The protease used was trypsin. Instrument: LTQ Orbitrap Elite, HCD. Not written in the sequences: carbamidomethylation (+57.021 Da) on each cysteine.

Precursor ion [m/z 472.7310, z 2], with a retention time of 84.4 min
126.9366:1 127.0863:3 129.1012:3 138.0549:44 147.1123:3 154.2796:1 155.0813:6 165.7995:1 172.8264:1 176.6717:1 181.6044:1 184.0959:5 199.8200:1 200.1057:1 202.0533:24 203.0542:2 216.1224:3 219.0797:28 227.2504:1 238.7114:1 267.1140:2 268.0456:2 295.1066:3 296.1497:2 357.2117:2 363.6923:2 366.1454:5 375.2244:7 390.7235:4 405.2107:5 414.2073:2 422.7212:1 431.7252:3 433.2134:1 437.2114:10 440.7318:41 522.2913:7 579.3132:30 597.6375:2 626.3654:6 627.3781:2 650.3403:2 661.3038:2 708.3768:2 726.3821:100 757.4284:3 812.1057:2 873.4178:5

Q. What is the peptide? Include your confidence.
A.
#1 AM[+15.9949]FGFK[+100.0160]K | firm

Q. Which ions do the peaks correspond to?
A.
147.1123 y1+
375.2244 y2+
522.2913 y3+
579.3132 y4+
726.3821 y5+
363.6923 y5++
873.4178 y6+
437.2114 y6++
219.0797 b2+
366.1454 b3+
129.1012 y1-H2O+
357.2117 y2-H2O+
405.2107 y6-CH4SO++
155.0813 b2-CH4SO+
440.7318 precursor-CH4SO++

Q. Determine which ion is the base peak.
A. m/z 726.3821 is labelled y5+, which refers to the last 5 residues (FGFKK), charge 1+.

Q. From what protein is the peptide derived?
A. ADP,ATP carrier protein 2 (PET9, P18239), residues 113 to 119.